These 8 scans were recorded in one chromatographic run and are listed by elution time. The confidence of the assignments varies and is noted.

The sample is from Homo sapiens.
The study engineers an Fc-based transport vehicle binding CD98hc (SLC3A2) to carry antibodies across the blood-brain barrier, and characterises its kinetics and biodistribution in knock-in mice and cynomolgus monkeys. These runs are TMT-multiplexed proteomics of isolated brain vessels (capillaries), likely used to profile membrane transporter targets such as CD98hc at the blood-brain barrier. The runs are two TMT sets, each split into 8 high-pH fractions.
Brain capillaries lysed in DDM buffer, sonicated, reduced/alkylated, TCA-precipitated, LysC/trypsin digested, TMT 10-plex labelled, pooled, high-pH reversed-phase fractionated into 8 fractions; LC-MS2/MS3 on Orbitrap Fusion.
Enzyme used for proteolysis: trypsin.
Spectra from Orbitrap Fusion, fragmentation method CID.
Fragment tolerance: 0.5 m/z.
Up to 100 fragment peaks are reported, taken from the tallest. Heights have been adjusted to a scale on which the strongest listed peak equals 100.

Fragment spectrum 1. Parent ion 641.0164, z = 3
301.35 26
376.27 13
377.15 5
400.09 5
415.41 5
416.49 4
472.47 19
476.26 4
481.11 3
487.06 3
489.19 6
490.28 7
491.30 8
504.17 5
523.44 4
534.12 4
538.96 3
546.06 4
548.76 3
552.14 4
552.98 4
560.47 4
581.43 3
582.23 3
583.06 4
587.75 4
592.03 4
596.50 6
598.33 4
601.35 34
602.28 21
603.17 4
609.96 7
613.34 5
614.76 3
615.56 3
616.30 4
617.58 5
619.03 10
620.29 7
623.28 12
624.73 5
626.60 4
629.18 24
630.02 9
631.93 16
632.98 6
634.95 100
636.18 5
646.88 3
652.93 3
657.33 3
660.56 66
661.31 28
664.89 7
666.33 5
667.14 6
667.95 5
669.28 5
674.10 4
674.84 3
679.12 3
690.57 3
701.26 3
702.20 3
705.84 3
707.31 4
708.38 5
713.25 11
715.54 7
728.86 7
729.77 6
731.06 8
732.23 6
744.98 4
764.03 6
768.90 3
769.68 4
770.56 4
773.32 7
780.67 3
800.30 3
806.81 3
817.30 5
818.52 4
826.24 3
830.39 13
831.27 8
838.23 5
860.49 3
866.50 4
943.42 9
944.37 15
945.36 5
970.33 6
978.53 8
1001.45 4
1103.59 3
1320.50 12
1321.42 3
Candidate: [TMT6plex]-ADIAMVIC[Carbamidomethyl]DTPQK[TMT6plex] selected as M+1 (prob. 0.95)
Elemental formula: C77[13C]8H144N18[15N]2O25S2
Cleavages seen: 7 of 12
Peak labels:
301.35 y3^2+ or b1
376.27 y1
472.47 b7^2+
504.17 y2
601.35 y3
634.95 precursor-18^3+
660.56 b10^2+
661.31 y9^2+
713.25 b5-18
817.30 y5
830.39 b6
831.27 b6 isotope
943.42 b7
1103.59 b8
1320.50 y9
1321.42 y9 isotope

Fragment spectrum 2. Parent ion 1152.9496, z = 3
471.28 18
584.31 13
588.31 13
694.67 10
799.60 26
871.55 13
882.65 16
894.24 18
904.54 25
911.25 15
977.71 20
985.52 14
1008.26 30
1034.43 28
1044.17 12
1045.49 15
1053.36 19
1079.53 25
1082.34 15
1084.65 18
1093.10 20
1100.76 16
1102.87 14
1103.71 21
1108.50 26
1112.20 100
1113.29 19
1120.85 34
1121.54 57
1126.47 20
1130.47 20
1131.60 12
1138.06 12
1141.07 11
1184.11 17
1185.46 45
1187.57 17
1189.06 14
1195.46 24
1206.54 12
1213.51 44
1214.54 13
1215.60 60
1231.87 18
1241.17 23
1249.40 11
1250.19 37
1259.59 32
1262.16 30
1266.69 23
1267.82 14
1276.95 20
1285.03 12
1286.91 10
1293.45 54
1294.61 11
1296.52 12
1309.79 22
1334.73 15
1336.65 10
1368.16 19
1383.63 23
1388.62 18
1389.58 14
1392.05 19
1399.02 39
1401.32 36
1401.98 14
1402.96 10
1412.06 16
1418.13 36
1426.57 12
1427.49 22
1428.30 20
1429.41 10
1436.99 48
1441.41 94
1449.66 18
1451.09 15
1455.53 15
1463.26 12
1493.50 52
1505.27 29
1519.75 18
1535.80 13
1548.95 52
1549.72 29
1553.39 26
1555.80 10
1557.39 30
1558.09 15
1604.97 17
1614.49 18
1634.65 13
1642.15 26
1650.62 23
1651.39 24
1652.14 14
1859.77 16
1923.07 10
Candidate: [TMT6plex]-IQIASESSGIPERPC[Carbamidomethyl]VLTGTPESIEQAK[TMT6plex] selected as M+1 (prob. 0.75)
Peak labels:
471.28 b2
584.31 b3
799.60 b13^2+ or y5-18
871.55 b6
904.54 y6
977.71 b16^2+
1008.26 y16^2+
1034.43 b17^2+
1045.49 b8
1084.65 b18^2+ or b9-18
1112.20 y18-18^2+
1121.54 y18^2+
1130.47 y8
1131.60 y8 isotope
1206.54 y20^2+
1215.60 b10
1231.87 y9
1276.95 b22^2+
1293.45 y22^2+
1401.32 y24^2+
1436.99 y25^2+
1441.41 b25^2+
1493.50 y26^2+
1505.27 b26^2+
1557.39 y27^2+

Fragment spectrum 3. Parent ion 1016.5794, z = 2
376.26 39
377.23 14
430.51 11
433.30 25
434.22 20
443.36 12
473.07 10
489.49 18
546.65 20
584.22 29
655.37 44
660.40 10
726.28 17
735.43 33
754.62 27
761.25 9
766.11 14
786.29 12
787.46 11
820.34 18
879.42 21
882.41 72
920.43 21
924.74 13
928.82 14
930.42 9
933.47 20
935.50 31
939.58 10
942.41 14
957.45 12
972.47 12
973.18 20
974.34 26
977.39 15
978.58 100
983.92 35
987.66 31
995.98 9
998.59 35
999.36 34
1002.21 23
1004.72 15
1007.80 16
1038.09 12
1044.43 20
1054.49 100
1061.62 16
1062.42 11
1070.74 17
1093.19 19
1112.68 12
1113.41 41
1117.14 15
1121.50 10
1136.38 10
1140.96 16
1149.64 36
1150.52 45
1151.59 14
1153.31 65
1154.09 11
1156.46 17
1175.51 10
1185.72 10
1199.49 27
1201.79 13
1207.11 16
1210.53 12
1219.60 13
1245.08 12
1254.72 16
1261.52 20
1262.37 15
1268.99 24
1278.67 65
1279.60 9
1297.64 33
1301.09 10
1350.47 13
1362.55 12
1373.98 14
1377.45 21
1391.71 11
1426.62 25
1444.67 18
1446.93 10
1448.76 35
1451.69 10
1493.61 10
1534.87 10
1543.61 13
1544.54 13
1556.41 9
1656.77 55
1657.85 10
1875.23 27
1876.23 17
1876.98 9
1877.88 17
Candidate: [TMT6plex]-PQEAVQGDVGSFVLK[TMT6plex] (prob. 0.99)
Elemental formula: C86[13C]8H152N20[15N]2O27
Precursor mass error: +1.8 ppm
Cleavages seen: 12 of 14
Peak labels:
376.26 y1
377.23 y1 isotope
584.22 b3
655.37 b4
726.28 a5
735.43 y4
879.42 y6
882.41 b6
939.58 b7
978.58 y7
1007.80 precursor-18^2+
1054.49 b8
1150.52 y9
1151.59 y9 isotope
1210.53 b10
1278.67 y10
1297.64 b11
1426.62 b12-18
1444.67 b12
1448.76 y12
1543.61 b13
1544.54 b13 isotope
1656.77 b14
1657.85 b14 isotope

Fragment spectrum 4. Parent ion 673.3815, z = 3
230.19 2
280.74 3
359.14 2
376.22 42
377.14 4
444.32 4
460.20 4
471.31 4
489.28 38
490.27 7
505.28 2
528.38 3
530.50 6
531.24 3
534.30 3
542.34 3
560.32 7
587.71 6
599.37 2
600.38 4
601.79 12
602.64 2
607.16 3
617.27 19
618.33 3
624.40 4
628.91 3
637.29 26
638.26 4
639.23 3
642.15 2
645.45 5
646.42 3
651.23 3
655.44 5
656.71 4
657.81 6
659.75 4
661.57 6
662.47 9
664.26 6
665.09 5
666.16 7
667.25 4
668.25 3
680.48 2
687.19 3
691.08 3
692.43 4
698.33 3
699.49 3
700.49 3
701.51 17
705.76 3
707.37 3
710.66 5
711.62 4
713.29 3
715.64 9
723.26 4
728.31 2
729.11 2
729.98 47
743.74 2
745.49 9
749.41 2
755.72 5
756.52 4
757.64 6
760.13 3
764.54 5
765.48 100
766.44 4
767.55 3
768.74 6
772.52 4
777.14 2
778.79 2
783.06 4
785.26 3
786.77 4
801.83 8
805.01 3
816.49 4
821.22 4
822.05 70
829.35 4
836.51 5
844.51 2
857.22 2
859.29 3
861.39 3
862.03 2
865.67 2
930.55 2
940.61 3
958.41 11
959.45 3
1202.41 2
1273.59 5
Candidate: [TMT6plex]-SLVADENPFAQGALK[TMT6plex] (prob. 0.99)
Elemental formula: C85[13C]8H150N20[15N]2O27
Precursor mass error: -1.1 ppm
Cleavages seen: 7 of 14
Peak labels:
376.22 y1
377.14 y1 isotope
489.28 y2
490.27 y2 isotope
542.34 y3-18
560.32 y3
599.37 y4-18
601.79 b9^2+
617.27 y4
618.33 y4 isotope
637.29 b10^2+
701.51 b11^2+
729.98 b12^2+
745.49 y5 or y12^2+
765.48 b13^2+
816.49 y6
822.05 b14^2+
958.41 b7
959.45 b7 isotope
1273.59 b10

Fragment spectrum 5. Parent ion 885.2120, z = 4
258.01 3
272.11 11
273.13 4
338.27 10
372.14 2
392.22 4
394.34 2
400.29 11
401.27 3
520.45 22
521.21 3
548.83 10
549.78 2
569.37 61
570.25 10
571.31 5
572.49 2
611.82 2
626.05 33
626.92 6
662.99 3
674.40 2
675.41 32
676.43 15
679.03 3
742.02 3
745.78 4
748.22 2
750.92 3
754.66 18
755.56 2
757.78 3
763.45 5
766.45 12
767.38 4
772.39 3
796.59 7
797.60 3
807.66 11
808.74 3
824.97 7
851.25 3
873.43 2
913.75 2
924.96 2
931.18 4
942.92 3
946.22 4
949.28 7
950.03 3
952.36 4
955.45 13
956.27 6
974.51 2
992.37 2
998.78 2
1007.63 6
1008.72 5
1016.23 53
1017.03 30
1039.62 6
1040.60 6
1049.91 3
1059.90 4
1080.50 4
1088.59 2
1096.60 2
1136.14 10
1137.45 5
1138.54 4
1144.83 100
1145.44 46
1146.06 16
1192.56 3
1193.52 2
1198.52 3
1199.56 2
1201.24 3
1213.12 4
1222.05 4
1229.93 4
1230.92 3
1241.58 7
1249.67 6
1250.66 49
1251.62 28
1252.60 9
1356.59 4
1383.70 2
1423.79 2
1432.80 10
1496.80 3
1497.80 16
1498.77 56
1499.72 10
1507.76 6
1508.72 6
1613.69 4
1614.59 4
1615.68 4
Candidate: [TMT6plex]-GIP[Oxidation]GPVGEQGLP[Oxidation]GSP[Oxidation]GPDGPP[Oxidation]GPMGPP[Oxidation]GLP[Oxidation]GLK[TMT6plex] (prob. 0.65)
Peak labels:
400.29 b2
401.27 b2 isotope
520.45 y8^2+
548.83 y9^2+
569.37 b10^2+
626.05 b11^2+
754.66 b14^2+ or y5-18
766.45 b6
767.38 b6 isotope
772.39 y5
931.18 y17^2+
952.36 b8
1016.23 y19^2+
1039.62 y8
1080.50 b9
1096.60 y9
1137.45 b10
1138.54 b10 isotope
1144.83 y22^2+
1201.24 y23^2+
1250.66 b11
1251.62 b11 isotope
1383.70 b28^2+
1496.80 b30^2+
1507.76 b14
1508.72 b14 isotope

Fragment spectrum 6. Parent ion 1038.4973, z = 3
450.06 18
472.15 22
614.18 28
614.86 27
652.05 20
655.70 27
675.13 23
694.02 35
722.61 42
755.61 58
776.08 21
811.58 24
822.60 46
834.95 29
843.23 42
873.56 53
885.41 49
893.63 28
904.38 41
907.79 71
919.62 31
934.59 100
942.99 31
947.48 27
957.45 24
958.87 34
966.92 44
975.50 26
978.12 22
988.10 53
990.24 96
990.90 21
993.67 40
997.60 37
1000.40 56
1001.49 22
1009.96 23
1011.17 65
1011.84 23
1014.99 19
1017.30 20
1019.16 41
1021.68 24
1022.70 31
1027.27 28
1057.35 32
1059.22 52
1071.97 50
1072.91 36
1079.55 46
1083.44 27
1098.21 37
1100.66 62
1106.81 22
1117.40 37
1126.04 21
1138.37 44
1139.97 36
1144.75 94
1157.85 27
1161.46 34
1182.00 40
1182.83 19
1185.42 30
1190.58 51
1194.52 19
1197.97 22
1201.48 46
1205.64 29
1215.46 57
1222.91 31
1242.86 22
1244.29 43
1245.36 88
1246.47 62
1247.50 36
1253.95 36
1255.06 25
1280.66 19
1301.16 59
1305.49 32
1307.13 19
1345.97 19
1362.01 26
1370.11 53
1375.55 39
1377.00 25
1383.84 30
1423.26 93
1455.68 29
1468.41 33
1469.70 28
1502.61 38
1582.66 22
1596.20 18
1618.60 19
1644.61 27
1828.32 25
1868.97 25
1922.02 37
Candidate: unidentified

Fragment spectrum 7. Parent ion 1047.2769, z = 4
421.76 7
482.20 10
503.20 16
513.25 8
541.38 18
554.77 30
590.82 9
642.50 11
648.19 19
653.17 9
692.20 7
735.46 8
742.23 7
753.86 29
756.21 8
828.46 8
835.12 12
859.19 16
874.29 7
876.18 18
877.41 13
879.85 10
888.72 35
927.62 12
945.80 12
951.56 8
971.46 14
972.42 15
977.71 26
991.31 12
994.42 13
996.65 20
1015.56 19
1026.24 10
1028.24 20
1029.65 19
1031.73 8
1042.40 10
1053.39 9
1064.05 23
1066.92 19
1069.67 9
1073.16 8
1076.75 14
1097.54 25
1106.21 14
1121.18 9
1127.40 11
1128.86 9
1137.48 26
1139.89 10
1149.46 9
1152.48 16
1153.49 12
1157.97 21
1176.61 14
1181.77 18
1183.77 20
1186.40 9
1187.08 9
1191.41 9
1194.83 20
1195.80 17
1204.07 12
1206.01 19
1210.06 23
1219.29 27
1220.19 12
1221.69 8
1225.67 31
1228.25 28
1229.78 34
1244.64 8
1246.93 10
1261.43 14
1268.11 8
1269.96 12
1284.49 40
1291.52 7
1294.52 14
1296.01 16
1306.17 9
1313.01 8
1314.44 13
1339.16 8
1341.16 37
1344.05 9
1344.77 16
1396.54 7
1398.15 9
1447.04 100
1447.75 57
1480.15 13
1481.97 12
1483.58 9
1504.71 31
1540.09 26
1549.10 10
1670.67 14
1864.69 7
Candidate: [TMT6plex]-APDAGGC[Carbamidomethyl]LHADPDLGVLC[Carbamidomethyl]PTGC[Carbamidomethyl]QLQEALLQQ[Deamidated]ERPIR (prob. 0.40); [TMT6plex]-APDAGGC[Carbamidomethyl]LHADPDLGVLC[Carbamidomethyl]PTGC[Carbamidomethyl]QLQEALLQ[Deamidated]QERPIR (prob. 0.40); [TMT6plex]-APDAGGC[Carbamidomethyl]LHADPDLGVLC[Carbamidomethyl]PTGC[Carbamidomethyl]QLQ[Deamidated]EALLQQERPIR (prob. 0.05); [TMT6plex]-APDAGGC[Carbamidomethyl]LHADPDLGVLC[Carbamidomethyl]PTGC[Carbamidomethyl]Q[Deamidated]LQEALLQQERPIR (prob. 0.05)
These differ only in where the modification sits.
Peak labels, taking the likeliest candidate:
513.25 b3
541.38 y4
554.77 b9^2+
753.86 b13^2+
888.72 b16^2+
927.62 y7
971.46 b8
1069.67 y18^2+
1149.46 y19^2+
1152.48 b21^2+
1206.01 y20^2+
1225.67 y33^3+
1268.11 b33^3+
1284.49 y22^2+
1294.52 b11
1341.16 y23^2+
1398.15 y24^2+
1447.04 y25^2+
1481.97 b26^2+ or y12
1504.71 y26^2+
1540.09 y27^2+

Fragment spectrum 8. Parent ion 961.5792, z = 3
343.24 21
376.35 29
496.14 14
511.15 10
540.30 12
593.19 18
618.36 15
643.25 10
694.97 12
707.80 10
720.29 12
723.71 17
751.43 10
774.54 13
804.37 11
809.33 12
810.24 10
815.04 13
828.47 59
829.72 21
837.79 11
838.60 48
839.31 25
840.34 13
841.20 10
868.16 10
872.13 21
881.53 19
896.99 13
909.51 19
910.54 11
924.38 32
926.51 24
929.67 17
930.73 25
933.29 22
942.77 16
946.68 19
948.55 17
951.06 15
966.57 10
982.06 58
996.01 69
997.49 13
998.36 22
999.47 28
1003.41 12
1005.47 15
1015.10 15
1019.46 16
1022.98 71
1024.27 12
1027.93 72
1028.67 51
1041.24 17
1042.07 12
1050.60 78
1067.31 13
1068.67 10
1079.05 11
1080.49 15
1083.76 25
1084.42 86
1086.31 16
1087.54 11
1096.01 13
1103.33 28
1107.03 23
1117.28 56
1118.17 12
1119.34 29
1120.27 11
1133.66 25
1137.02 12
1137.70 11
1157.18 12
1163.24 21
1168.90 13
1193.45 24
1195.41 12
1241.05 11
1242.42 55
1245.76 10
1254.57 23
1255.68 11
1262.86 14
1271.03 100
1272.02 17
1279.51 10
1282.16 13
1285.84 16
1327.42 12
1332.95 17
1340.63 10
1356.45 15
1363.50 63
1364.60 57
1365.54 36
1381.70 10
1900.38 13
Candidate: [TMT6plex]-IGPILDNSTLQSEVK[TMT6plex]PILEK[TMT6plex] selected as M+1 (prob. 0.25); [TMT6plex]-IGPILDNSTLQ[Deamidated]SEVK[TMT6plex]PILEK[TMT6plex] (prob. 0.15); [TMT6plex]-IGPILDN[Deamidated]STLQSEVK[TMT6plex]PILEK[TMT6plex] (prob. 0.05)
Peak labels, taking the likeliest candidate:
343.24 b1
376.35 y1
618.36 y3
643.25 y7^2+
707.80 y8^2+
723.71 b5
815.04 y10^2+
828.47 y5
838.60 b6
1022.98 y14^2+
1027.93 b15^2+
1067.31 b16-18^2+
1080.49 y15^2+
1137.02 y16^2+
1168.90 y6-17
1193.45 y17^2+
1381.70 b11